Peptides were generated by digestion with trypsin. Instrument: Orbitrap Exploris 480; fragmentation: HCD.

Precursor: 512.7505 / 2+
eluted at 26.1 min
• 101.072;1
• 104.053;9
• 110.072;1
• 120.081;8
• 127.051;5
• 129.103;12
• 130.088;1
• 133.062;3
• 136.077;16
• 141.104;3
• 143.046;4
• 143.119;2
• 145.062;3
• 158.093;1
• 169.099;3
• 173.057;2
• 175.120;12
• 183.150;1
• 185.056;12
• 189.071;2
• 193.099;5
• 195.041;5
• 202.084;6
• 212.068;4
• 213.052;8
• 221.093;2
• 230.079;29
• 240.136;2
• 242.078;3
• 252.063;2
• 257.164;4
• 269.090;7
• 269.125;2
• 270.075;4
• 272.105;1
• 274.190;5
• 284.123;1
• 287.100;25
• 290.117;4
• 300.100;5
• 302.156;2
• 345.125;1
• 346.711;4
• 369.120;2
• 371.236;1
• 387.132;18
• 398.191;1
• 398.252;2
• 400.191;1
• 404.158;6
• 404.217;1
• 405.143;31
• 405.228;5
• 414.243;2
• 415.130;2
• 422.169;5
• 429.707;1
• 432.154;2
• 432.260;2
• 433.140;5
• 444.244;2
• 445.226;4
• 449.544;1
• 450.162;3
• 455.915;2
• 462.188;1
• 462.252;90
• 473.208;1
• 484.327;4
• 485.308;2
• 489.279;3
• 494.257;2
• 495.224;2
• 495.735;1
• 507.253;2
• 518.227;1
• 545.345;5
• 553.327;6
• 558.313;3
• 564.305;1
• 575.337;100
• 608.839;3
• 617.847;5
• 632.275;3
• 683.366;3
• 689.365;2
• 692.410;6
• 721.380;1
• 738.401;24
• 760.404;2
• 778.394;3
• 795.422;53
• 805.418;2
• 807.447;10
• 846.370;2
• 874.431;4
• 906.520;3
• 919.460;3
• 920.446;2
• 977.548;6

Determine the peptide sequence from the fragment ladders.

The precursor at m/z 512.7505 with charge 2+ has a neutral mass of 1023.486 Da.

From a start of water plus a proton (19.018), the y ions read from the C-terminal end:
y1 175.120: +156.102 = R
y2 274.190: +99.070 = V
y3 405.228: +131.038 = M
y4 462.252: +57.024 = G
y5 575.337: +113.085 = L/I
y6 738.401: +163.064 = Y
y7 795.422: +57.021 = G
From the last y ion to the intact peptide (MH+): 229.07 = a gap, perhaps D + N

The b-ion series, read from the N-terminus, with a start of 1.007 (one proton):
b2 230.079: +229.072 = a gap, perhaps D + N
b3 287.100: +57.021 = G
b4 450.162: +163.062 = Y

From these steps alone: {229.072}GYLGMVR. Leu and Ile weigh the same, so both are written L.

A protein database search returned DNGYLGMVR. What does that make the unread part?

- DN: calculated 229.070, observed 229.072
The whole peptide comes to 1023.481 Da, against 1023.486 measured.

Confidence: 99%
Matched peaks: 104.053 is imm. M, 136.077 is imm. Y, 158.093 is y(1)-NH3, 175.120 is y(1), 189.071 is int GM, 193.099 is int GY-CO, 202.084 is a(2), 212.068 is b(2)-H2O, 213.052 is b(2)-NH3, 221.093 is int GY, 230.079 is b(2), 257.164 is y(2)-NH3, 269.090 is b(3)-H2O, 270.075 is b(3)-NH3, 274.190 is y(2), 287.100 is b(3), 302.156 is int LGM, 405.228 is y(3), 422.169 is a(4), 432.154 is b(4)-H2O, 433.140 is b(4)-NH3, 444.244 is y(4)-H2O, 445.226 is y(4)-NH3, 450.162 is b(4), 462.252 is y(4), 558.313 is y(5)-NH3, 575.337 is y(5), 721.380 is y(6)-NH3, 738.401 is y(6), 778.394 is y(7)-NH3, 795.422 is y(7)